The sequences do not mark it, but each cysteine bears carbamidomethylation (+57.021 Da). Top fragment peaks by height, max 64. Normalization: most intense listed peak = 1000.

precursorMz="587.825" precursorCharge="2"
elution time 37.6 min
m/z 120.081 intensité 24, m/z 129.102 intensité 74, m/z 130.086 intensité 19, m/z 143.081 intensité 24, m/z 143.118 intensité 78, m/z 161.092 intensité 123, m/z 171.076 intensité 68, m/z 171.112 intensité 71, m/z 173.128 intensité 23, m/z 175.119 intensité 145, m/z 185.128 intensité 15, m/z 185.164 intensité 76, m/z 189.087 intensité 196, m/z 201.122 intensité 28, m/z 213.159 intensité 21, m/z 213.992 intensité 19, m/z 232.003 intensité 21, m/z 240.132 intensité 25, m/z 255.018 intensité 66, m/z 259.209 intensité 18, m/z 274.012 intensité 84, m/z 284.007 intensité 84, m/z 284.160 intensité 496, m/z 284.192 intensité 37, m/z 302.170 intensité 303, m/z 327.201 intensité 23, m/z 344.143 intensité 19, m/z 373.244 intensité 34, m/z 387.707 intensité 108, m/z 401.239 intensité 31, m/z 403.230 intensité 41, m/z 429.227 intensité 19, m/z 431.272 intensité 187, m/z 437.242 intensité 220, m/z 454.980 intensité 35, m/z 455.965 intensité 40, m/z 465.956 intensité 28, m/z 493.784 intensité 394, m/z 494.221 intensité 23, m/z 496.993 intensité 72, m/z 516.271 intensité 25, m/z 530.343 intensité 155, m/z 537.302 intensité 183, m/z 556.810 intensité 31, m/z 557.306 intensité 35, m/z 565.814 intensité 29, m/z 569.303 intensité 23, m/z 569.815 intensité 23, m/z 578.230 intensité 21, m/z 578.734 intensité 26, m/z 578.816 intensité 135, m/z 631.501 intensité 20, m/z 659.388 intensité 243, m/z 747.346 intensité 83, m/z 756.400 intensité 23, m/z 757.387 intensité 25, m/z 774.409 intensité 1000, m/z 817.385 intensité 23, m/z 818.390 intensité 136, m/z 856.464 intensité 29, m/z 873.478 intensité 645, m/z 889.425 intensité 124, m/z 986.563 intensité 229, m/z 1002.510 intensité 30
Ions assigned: 774.41 [y6]; 873.48 [y7]; 284.16 [b3-H2O]; 493.78 [y8++]; 302.17 [b3]; 659.39 [y5]; 986.56 [y8]; 437.24 [y7++]; 189.09 [b2]; 431.27 [y3]; 537.30 [y9++]; 530.34 [y4]; 175.12 [y1]; 578.82 [parent-H2O++]; 161.09 [a2]; 387.71 [y6++]; 185.16 [int(LV-CO)]; 171.08 [b2-H2O]; 373.24 [a4]; 401.24 [b4]; 201.12 [int(SL)]; 757.39 [y6-NH3]; 756.40 [y6-H2O]; 173.13 [int(SL-CO)]; 213.16 [int(LV)]; 344.14 [int(VDE)]
Candidates, best first: {"TSLVDEVKQR": "firm"}
Calculated mass: 1173.6354 Da
Explained intensity: 76%
Taxon: Homo sapiens
Order not fixed by the main ion series: K8-Q9

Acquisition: The sample material stems from Homo sapiens. Fragmentation technique: HCD.